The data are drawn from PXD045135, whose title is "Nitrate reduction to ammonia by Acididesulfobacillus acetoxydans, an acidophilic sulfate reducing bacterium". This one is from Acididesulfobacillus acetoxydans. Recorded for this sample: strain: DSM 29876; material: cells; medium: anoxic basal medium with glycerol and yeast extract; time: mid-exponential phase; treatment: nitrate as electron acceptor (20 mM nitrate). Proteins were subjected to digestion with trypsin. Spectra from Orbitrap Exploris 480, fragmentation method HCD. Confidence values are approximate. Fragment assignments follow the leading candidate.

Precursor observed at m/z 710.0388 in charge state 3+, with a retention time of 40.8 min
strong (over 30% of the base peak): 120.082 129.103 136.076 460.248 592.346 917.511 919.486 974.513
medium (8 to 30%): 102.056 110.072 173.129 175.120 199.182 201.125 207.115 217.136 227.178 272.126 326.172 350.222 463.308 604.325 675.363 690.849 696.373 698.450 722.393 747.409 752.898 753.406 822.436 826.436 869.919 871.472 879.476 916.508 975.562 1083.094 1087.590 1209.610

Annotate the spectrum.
[(102.06, "imm. E"), (110.07, "imm. H"), (120.08, "imm. F"), (136.08, "imm. Y"), (175.12, "y1"), (199.18, "int(LI-CO)"), (227.18, "int(LI)"), (326.17, "int(PLD)"), (350.22, "b3"), (460.25, "y8 2+"), (463.31, "b4"), (592.35, "b5"), (604.33, "y5"), (675.36, "y6"), (822.44, "y7"), (917.51, "b8"), (919.49, "y8"), (1209.61, "b10")]

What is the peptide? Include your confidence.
{"VHLIEPLDYEPFANLMAR": "almost certain"}